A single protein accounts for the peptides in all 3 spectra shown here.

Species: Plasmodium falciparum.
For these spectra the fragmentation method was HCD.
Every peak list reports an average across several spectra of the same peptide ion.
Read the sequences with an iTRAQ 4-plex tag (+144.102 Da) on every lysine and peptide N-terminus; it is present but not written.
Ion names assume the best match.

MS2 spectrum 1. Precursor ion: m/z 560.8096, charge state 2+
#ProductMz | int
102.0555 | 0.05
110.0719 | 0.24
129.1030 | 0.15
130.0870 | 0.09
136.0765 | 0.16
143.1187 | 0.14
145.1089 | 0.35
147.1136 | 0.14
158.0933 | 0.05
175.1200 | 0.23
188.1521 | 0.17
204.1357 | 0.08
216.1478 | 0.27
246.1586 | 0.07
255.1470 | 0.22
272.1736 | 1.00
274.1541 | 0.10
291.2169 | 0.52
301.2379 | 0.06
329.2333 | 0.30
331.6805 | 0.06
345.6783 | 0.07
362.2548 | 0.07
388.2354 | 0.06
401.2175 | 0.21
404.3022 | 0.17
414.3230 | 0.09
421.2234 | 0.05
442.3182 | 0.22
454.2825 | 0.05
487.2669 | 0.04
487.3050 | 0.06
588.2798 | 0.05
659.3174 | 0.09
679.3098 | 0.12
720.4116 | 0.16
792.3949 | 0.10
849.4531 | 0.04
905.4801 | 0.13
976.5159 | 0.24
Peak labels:
175.1200  y1 +R
272.1736  y2 +P
401.2175  y3 +E
679.3098  y5 +YD
792.3949  y6 +L
905.4801  y7 +L
216.1478  b1 +A
329.2333  b2 +L
442.3182  b3 +L
720.4116  b5 +YD
849.4531  b6 +E
158.0933  y1-NH3
255.1470  y2-NH3
188.1521  a1
301.2379  a2
414.3230  a3
102.0555  immonium E
136.0765  immonium Y
145.1089  cleaved tag
Assignment: ALLYDEPR (99%)

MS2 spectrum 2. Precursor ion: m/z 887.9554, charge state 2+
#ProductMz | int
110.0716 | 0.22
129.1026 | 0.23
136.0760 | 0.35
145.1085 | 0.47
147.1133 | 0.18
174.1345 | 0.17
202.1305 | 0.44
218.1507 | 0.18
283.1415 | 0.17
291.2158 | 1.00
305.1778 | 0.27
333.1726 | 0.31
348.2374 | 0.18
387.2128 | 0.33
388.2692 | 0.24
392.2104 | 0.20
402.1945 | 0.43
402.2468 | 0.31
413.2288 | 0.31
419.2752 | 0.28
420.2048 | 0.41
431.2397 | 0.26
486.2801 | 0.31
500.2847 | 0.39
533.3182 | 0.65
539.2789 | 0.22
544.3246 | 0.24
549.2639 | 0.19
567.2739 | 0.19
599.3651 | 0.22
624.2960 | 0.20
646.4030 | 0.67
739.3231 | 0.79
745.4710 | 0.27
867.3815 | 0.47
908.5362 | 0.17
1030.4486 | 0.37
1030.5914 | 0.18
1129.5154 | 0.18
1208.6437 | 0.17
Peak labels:
291.2158  y1 +K
419.2752  y2 +Q
533.3182  y3 +N
646.4030  y4 +L
745.4710  y5 +V
908.5362  y6 +Y
1208.6437  y9 +GDQ
202.1305  b1 +G
333.1726  b2 +M
420.2048  b3 +S
567.2739  b4 +F
624.2960  b5 +G
739.3231  b6 +D
867.3815  b7 +Q
1030.4486  b8 +Y
1129.5154  b9 +V
402.2468  y2-NH3
402.1945  b3-H2O
549.2639  b4-H2O
174.1345  a1
305.1778  a2
392.2104  a3
539.2789  a4
136.0760  immonium Y
145.1085  cleaved tag
Assignment: GMSFGDQYVLNQK (99%)

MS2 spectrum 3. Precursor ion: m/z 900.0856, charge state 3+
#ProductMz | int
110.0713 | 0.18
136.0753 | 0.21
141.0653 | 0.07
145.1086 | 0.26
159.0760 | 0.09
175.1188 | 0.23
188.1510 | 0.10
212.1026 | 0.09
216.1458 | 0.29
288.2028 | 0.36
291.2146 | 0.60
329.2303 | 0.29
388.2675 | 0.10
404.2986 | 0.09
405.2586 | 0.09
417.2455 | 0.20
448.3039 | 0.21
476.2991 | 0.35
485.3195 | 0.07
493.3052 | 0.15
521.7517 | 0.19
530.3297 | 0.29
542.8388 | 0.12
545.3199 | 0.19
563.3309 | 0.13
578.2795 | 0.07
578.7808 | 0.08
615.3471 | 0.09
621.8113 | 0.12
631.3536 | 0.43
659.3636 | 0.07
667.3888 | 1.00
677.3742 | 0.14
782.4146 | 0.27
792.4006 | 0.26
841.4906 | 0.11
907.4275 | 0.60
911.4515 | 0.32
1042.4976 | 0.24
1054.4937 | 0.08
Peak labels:
175.1188  y1 +R
288.2028  y2 +L
417.2455  y3 +E
530.3297  y4 +L
667.3888  y5 +H
782.4146  y6 +D
911.4515  y7 +E
1042.4976  y8 +M
521.7517  y8++
621.8113  y10++ +SL
216.1458  b1 +A
329.2303  b2 +I
476.2991  b3 +F
563.3309  b4 +S
677.3742  b5 +N
792.4006  b6 +D
907.4275  b7 +D
1054.4937  b8 +F
545.3199  b4-H2O
659.3636  b5-H2O
188.1510  a1
448.3039  a3
141.0653  TG-H2O internal
159.0760  TG internal
110.0713  immonium H
145.1086  cleaved tag
Assignment: AIFSNDDFTGEDSLMEDHLELR (99%)

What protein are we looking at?
cGMP-dependent protein kinase (PKG, Q8I719).

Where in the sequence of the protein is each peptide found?
AIFSNDDFTGEDSLMEDHLELR (18-39), ALLYDEPR (243-250), GMSFGDQYVLNQK (356-368).

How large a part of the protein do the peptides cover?
Residue count: 43 covered of 853 total (5%).